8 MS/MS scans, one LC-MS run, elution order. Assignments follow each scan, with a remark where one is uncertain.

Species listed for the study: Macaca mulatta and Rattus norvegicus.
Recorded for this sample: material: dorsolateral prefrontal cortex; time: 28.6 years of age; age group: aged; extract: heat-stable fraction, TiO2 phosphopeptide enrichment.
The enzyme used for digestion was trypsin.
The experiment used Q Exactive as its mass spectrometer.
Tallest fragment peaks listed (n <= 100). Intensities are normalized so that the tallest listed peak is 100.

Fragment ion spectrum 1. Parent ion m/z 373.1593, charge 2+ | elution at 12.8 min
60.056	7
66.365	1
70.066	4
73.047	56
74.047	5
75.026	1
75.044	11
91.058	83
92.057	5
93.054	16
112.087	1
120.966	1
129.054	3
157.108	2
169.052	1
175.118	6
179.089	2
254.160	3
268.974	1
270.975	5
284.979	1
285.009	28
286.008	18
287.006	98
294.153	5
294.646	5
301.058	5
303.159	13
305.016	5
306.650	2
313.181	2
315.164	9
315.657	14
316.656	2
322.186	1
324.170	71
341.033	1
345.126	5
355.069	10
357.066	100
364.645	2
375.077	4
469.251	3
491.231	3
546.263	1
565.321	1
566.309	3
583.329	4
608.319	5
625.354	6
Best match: [Gln->pyro-Glu]-QEGSGER
Probability correct: 0.60
Alternative assignments: none
Peak annotations:
- 112.087: immonium R-NH3
- 157.108: y1-H2O+
- 175.118: y1+
- 364.645: precursor-NH3++

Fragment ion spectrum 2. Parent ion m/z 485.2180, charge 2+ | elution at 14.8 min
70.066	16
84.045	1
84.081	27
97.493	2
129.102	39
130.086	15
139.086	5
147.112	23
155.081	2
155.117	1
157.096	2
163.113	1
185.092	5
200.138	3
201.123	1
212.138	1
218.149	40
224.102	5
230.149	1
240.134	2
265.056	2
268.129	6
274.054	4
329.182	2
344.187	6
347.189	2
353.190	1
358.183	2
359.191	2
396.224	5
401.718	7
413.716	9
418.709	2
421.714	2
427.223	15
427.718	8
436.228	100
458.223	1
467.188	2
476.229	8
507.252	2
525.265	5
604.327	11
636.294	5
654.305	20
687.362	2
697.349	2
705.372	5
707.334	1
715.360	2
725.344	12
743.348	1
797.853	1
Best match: S[Phospho]PTKEEAK
Probability correct: 0.99
Alternative assignments: none
Peak annotations:
- 70.066: immonium P
- 84.045: immonium E-H2O
- 84.081: immonium K-NH3
- 129.102: y1-H2O+
- 130.086: y1-NH3+
- 147.112: y1+
- 200.138: y2-H2O+
- 201.123: y2-NH3+
- 212.138: int TK-H2O
- 218.149: y2+
- 230.149: int TK
- 265.056: b2+
- 268.129: b3-H3PO4+
- 329.182: y3-H2O+
- 344.187: y6-H2O++
- 347.189: y3+
- 353.190: y6++
- 359.191: int TKE
- 396.224: b4-H3PO4+
- 401.718: y7++
- 436.228: precursor-H3PO4++
- 458.223: y4-H2O+
- 476.229: y4+
- 525.265: b5-H3PO4+
- 604.327: y5+
- 654.305: b6-H3PO4+
- 687.362: y6-H2O+
- 705.372: y6+
- 725.344: b7-H3PO4+

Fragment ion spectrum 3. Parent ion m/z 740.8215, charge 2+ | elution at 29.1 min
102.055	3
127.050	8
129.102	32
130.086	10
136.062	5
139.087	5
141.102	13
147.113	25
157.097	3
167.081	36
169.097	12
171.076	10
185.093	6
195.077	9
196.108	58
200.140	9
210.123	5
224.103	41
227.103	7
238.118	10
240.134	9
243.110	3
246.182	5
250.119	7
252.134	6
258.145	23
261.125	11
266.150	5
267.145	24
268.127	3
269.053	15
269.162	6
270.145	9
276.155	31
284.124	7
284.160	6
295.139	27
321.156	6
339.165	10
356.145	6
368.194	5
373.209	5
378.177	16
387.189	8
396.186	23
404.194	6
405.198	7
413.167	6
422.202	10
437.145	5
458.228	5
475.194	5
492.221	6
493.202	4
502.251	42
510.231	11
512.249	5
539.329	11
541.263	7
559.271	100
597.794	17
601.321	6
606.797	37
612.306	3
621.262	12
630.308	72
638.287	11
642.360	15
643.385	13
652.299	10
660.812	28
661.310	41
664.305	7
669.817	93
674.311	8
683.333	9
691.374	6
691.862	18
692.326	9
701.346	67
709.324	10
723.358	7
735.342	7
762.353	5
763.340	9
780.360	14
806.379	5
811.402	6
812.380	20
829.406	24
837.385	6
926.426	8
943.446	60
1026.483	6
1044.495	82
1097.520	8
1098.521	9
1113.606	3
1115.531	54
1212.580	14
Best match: TS[Phospho]PATNQAAGPEEK
Probability correct: 0.98
Alternative assignments: none
Peak annotations:
- 102.055: immonium E
- 129.102: y1-H2O+
- 130.086: y1-NH3+
- 141.102: int PA-CO
- 147.113: y1+
- 169.097: int PA
- 171.076: b2-H3PO4+
- 227.103: int PE
- 243.110: int NQ
- 252.134: int PAT-H2O
- 258.145: y2-H2O+
- 268.127: b3-H3PO4+
- 269.053: b2+
- 270.145: int PAT
- 276.155: y2+
- 284.124: int GPE
- 339.165: b4-H3PO4+
- 356.145: int PEE
- 387.189: y3-H2O+
- 405.198: y3+
- 413.167: int GPEE
- 437.145: b4+
- 502.251: y4+
- 512.249: int PATNQ
- 541.263: y5-H2O+
- 559.271: y5+
- 597.794: y12-H2O++
- 606.797: y12++
- 630.308: y6+
- 683.333: y7-H2O+
- 701.346: y7+
- 812.380: y8-NH3+
- 829.406: y8+
- 926.426: y9-NH3+
- 943.446: y9+
- 1026.483: y10-H2O+
- 1044.495: y10+
- 1097.520: y11-H2O+
- 1098.521: y11-H2O+ isotope
- 1115.531: y11+
- 1212.580: y12+

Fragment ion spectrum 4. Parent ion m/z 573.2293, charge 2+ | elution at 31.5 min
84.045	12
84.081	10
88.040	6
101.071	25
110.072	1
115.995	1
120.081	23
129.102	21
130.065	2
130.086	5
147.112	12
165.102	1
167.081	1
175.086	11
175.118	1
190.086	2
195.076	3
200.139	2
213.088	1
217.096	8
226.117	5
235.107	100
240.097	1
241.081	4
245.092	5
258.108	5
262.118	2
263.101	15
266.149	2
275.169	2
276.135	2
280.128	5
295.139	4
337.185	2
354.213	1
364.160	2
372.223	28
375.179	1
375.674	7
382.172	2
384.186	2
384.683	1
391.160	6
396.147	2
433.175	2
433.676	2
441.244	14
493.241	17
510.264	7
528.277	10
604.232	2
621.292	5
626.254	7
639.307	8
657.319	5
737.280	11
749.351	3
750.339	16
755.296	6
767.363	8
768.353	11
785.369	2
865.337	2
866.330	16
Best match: DFQESS[Phospho]PQK
Probability correct: 0.95
Alternative assignments: none
Peak annotations:
- 84.045: immonium E-H2O
- 84.081: immonium K-NH3
- 88.040: a1+
- 101.071: immonium Q
- 120.081: immonium F
- 129.102: y1-H2O+
- 130.086: y1-NH3+
- 147.112: y1+
- 226.117: int PQ
- 235.107: a2+
- 240.097: int QE-H2O
- 245.092: b2-H2O+
- 258.108: int QE
- 263.101: b2+
- 275.169: y2+
- 276.135: int FQ
- 354.213: y3-H2O+
- 372.223: y3+
- 391.160: b3+
- 433.175: y7-H2O++
- 441.244: y4-H3PO4+
- 528.277: y5-H3PO4+
- 626.254: y5+
- 657.319: y6-H3PO4+
- 737.280: y6-H2O+
- 755.296: y6+
- 785.369: y7-H3PO4+
- 865.337: y7-H2O+
- 866.330: y7-NH3+

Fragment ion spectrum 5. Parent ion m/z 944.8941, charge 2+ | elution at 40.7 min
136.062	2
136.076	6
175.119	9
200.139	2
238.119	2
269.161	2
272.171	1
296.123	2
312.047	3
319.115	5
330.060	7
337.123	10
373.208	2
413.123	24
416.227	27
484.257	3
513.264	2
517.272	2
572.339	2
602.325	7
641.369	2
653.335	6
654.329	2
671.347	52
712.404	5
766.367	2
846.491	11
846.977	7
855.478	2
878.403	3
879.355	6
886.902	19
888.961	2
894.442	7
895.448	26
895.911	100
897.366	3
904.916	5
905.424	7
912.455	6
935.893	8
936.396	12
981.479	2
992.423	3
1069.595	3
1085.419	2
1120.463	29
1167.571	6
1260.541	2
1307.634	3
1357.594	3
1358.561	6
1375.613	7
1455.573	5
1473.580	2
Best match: SGDRSGYSSPGS[Phospho]PGTPGSR
Probability correct: 0.85
Alternative assignments: none
Peak annotations:
- 136.076: immonium Y
- 175.119: y1+
- 416.227: y4+
- 517.272: y5+
- 653.335: y7-H2O+
- 654.329: y7-NH3+
- 671.347: y7+
- 766.367: y16-H3PO4++
- 879.355: b9-H2O+
- 894.442: y10-H3PO4+
- 895.911: precursor-H3PO4++
- 897.366: b9+
- 935.893: precursor-H2O++
- 936.396: precursor-NH3++
- 981.479: y11-H3PO4+
- 992.423: y10+
- 1120.463: b12-H3PO4+
- 1455.573: b15-H2O+
- 1473.580: b15+

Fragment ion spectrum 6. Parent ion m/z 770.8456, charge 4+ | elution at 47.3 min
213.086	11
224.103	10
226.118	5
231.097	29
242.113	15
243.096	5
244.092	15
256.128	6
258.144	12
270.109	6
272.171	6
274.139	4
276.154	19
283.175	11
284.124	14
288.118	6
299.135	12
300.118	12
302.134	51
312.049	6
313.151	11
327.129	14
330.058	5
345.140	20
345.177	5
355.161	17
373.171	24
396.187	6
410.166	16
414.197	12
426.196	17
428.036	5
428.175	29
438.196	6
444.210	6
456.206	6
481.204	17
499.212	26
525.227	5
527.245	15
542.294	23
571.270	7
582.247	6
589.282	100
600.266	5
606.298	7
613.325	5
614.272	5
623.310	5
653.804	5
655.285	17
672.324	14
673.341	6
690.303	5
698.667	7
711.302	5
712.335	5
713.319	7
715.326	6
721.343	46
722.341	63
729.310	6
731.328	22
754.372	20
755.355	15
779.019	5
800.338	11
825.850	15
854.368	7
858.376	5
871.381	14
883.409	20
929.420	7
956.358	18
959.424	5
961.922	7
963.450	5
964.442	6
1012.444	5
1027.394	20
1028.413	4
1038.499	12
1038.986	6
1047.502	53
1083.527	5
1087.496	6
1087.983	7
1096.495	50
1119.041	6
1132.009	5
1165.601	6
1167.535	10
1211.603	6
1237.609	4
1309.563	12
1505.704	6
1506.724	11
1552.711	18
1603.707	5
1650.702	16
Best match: GEGTTATEAAPATGSKPDEPGKAGET[Phospho]PSEEK
Probability correct: 0.99
Alternative assignments: none
Peak annotations:
- 213.086: int PD
- 231.097: int TE
- 244.092: b3+
- 256.128: int TTA-H2O
- 258.144: y2-H2O+
- 270.109: int EGT-H2O
- 274.139: int TTA
- 276.154: y2+
- 283.175: int PGK
- 284.124: int EPG
- 288.118: int EGT
- 302.134: int ATE
- 327.129: b4-H2O+
- 345.140: b4+
- 373.171: int ATEA
- 414.197: int PATGS
- 428.175: b5-H2O+
- 499.212: b6-H2O+
- 542.294: int PATGSK
- 571.270: y5-H2O+
- 589.282: y5+
- 600.266: b7-H2O+
- 606.298: y12-H3PO4++
- 655.285: y12++
- 672.324: y6-H3PO4+
- 711.302: y13-NH3++
- 729.310: b8-H2O+
- 731.328: y21+++
- 755.355: b17-H2O++
- 800.338: b9-H2O+
- 825.850: y15++
- 858.376: y8-H3PO4+
- 871.381: b10-H2O+
- 929.420: y9-H3PO4+
- 956.358: y8+
- 961.922: y18++
- 1012.444: y19++
- 1027.394: y9+
- 1047.502: y21-H3PO4++
- 1087.496: y21-H2O++
- 1087.983: y21-NH3++
- 1096.495: y21++
- 1132.009: y22++
- 1167.535: y23++
- 1309.563: y12+
- 1552.711: y15-H3PO4+
- 1650.702: y15+

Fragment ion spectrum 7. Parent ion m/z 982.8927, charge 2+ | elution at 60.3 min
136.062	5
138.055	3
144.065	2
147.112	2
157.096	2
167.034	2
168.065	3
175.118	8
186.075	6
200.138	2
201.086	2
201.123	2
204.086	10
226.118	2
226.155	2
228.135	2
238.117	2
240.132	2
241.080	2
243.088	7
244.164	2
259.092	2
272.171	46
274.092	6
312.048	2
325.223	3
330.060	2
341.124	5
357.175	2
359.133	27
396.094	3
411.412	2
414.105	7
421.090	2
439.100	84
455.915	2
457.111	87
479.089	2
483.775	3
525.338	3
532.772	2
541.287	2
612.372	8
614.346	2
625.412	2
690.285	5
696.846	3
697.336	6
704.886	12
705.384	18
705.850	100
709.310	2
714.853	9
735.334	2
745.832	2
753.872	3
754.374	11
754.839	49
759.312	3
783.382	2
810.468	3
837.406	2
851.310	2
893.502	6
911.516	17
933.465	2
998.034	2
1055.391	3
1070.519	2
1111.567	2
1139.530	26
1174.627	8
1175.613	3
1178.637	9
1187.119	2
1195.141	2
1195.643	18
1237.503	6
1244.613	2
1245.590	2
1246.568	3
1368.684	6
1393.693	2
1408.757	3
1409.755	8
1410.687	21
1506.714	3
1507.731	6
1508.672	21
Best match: MASS[Phospho]ASLET[Phospho]MVPPAC[Carbamidomethyl]PR
Probability correct: 0.55
Alternative assignments: MAS[Phospho]SASLET[Phospho]MVPPAC[Carbamidomethyl]PR 0.25
Peak annotations (best match):
- 175.118: y1+
- 201.123: int SL
- 272.171: y2+
- 359.133: b4-H3PO4+
- 439.100: b4-H2O+
- 457.111: b4+
- 697.336: y6+
- 705.850: y13-H3PO4++
- 745.832: y13-H2O++
- 754.839: y13++
- 1139.530: y10-H3PO4+
- 1237.503: y10+
- 1410.687: y13-H3PO4+
- 1508.672: y13+

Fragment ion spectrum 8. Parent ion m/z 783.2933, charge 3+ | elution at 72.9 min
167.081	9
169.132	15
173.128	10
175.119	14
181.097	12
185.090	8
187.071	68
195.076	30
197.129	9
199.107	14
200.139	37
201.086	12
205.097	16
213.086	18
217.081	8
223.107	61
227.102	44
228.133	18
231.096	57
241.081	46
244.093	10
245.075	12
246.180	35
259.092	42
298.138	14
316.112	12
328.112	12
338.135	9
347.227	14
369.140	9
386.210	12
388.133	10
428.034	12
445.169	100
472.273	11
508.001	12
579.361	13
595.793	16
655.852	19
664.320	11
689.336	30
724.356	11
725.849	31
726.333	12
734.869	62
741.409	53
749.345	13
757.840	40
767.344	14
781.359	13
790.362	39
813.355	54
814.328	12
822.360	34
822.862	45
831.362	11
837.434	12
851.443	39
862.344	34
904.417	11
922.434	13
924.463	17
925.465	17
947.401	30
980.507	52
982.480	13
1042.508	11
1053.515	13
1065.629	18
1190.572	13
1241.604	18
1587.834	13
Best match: EES[Phospho]YES[Phospho]SGEHESLTM[Oxidation]ESLK
Probability correct: 0.30
Alternative assignments: EESYES[Phospho]S[Phospho]GEHESLTM[Oxidation]ESLK 0.25; EES[Phospho]YESS[Phospho]GEHESLTM[Oxidation]ESLK 0.20; EESY[Phospho]ES[Phospho]SGEHESLTM[Oxidation]ESLK 0.15
Peak annotations (best match):
- 231.096: a2+
- 241.081: b2-H2O+
- 259.092: b2+
- 328.112: b3-H3PO4+
- 347.227: y3+
- 595.793: y10++
- 724.356: y6+
- 831.362: y15-H3PO4++
- 837.434: y7+
- 924.463: y8+
- 925.465: y8+ isotope
- 1053.515: y9+
- 1190.572: y10+